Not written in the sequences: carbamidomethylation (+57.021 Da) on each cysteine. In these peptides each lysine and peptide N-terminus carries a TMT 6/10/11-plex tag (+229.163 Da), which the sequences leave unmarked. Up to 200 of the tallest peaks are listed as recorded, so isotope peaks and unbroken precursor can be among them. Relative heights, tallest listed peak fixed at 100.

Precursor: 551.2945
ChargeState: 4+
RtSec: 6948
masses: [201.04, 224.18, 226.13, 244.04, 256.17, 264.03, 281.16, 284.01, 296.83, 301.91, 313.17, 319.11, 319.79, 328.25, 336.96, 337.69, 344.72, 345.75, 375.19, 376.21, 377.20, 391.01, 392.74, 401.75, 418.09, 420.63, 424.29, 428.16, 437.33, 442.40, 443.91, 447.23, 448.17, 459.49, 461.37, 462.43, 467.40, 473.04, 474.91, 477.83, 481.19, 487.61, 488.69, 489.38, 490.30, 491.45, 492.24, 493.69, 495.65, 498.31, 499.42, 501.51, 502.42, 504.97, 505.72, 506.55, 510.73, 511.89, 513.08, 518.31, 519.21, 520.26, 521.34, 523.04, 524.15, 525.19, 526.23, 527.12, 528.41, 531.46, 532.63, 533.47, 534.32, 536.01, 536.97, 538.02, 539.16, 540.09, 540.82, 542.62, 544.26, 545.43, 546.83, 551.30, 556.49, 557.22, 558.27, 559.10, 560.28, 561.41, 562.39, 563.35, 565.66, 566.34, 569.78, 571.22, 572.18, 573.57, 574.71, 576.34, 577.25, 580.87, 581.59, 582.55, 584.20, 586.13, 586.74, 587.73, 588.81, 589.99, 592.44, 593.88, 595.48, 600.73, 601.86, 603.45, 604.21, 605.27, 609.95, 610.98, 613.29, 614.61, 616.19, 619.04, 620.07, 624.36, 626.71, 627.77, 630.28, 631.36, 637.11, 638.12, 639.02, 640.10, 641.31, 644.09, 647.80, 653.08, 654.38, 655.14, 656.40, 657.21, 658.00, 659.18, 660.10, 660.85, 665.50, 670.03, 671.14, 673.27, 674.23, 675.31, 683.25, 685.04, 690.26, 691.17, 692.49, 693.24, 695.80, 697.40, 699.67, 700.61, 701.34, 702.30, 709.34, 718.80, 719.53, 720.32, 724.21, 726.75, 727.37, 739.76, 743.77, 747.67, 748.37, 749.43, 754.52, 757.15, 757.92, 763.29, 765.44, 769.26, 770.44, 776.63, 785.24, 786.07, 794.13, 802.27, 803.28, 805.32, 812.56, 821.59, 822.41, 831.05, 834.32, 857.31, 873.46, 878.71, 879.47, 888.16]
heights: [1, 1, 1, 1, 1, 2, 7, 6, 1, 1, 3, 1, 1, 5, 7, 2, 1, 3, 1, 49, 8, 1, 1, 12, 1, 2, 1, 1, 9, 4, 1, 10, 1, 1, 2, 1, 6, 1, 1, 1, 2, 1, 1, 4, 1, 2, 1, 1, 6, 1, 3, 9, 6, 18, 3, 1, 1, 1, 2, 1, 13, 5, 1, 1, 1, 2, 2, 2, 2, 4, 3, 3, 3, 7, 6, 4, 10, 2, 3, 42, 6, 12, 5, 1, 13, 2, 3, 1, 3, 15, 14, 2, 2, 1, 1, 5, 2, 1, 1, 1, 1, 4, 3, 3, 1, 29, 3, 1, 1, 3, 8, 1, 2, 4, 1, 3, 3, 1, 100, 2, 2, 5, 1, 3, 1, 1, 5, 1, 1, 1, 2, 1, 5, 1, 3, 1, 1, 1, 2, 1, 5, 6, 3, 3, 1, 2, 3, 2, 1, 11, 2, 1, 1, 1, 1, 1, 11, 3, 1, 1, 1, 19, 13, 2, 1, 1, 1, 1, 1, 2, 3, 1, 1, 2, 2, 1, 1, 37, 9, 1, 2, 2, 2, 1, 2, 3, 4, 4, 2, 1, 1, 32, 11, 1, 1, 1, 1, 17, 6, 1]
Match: GMTPGEAEIHFLENAK, probability 99%
Precursor mass error: -3.1 ppm
Explained intensity: 28%
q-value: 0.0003
Species: Homo sapiens
Measured neutral mass: 2201.149 Da
Residues the ladder does not order: G1-T3, P4-G5, I9-L12
Fragment annotation: 376.21: y1, 447.23: y2, 561.41: y3, 701.34: y10^2, 519.21: b3, 673.27: b5, 802.27: b6, 401.75: b6^2, 437.33: b7^2, 501.51: b8^2, 757.15: b12^2, 821.59: b13^2, 878.71: b14^2, 377.20: y1 isotope, 448.17: y2 isotope, 520.26: b3 isotope, 674.23: b5 isotope, 803.28: b6 isotope

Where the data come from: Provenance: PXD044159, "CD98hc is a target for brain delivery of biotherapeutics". The sample originates from Homo sapiens. Digestion: trypsin. These are CID spectra acquired on Orbitrap Fusion. The fragment scans are low resolution (about ±0.5 m/z).